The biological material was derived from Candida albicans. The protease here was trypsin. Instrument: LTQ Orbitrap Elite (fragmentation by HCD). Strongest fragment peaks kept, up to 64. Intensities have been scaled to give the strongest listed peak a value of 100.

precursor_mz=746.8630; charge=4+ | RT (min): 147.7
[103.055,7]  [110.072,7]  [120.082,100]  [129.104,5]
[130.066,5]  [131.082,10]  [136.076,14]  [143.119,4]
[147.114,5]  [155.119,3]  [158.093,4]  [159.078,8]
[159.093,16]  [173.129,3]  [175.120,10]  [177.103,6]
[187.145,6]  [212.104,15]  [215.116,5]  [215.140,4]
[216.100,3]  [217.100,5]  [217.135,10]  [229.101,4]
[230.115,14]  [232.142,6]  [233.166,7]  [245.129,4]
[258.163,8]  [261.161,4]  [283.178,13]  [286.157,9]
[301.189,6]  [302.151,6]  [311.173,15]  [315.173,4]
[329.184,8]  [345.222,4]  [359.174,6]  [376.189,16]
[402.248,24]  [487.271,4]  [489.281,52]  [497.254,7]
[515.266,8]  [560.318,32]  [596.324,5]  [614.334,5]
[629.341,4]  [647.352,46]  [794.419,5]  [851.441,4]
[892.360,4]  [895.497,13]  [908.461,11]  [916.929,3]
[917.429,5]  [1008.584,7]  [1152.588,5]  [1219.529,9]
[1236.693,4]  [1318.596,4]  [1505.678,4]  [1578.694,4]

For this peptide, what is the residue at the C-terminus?
Arginine, i.e. R.

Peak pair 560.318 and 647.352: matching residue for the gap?
With a residue mass of 87.032, serine (S) matches the gap of 87.034.

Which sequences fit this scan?
AGTVWVNTYNDFHPMVPFGGFSASGIGR
Certainty: 0.99
Also possible: -

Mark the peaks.
110.072: H immonium
120.082: F immonium
131.082: int. GT-CO
136.076: Y immonium
158.093: y1-NH3+
159.078: int. GT
159.093: W immonium
175.120: y1+
212.104: b3-H2O+
215.116: y2-NH3+
216.100: int. NT
217.135: int. PF-CO
229.101: int. PM
230.115: b3+
232.142: y2+
245.129: int. PF
258.163: int. VW-CO
286.157: int. VW
301.189: a4+
302.151: int. PFG
311.173: b4-H2O+
315.173: y7-H2O++
329.184: b4+
359.174: int. PFGG
402.248: y4+
487.271: a5+
489.281: y5+
497.254: b5-H2O+
515.266: b5+
560.318: y6+
596.324: b6-H2O+
614.334: b6+
629.341: y7-H2O+
647.352: y7+
794.419: y8+
851.441: y9+
908.461: y10+
916.929: b16++
917.429: b16++ isotope
1152.588: y12+
1505.678: b13+

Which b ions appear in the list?
b3, b4, b5, b6, b13 and b16.

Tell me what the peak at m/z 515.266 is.
The peak at m/z 515.266 is assigned to b5+, which represents the first 5 residues (AGTVW), charge 1+.

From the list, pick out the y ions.
y1, y2, y4, y5, y6, y7, y8, y9, y10 and y12.

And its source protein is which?
Aldehyde dehydrogenase (NAD(P)(+)) (ALD5, A0A1D8PGT5), residues 448 to 475.